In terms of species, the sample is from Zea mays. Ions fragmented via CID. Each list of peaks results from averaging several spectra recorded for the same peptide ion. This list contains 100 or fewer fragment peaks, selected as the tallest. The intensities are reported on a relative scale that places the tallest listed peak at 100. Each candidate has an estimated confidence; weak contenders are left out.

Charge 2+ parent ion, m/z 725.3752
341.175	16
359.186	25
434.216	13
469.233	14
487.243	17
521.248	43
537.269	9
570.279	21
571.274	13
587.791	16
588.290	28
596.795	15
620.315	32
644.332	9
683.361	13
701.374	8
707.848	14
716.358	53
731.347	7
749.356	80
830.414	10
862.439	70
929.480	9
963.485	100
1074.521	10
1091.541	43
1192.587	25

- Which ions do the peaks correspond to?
    434.216 y4+
  521.248 y5+ +S
  620.315 y6+ +V
  749.356 y7+ +E
  862.439 y8+ +I
  963.485 y9+ +T
  1091.541 y10+ +Q
  1192.587 y11+ +T
  596.795 y11++
  359.186 b4+
  487.243 b5+ +Q
  588.290 b6+ +T
  701.374 b7+ +I
  830.414 b8+ +E
  929.480 b9+ +V
  731.347 y7-H2O+
  1074.521 y10-NH3+
  537.269 y10-H2O++
  587.791 y11-H2O++
  644.332 y12-H2O++
  341.175 b4-H2O+
  469.233 b5-H2O+
  570.279 b6-H2O+
  683.361 b7-H2O+
  716.358 p-H2O++
  571.274 b6-H2O+ iso1

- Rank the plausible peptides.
    SGLTQTIEVSSEAK (confidence 99%)

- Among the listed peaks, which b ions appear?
  b4, b5, b6, b7, b8 and b9.

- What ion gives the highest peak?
  For m/z 963.485, the assignment is y9+: the last 9 residues (TIEVSSEAK), charge 1+.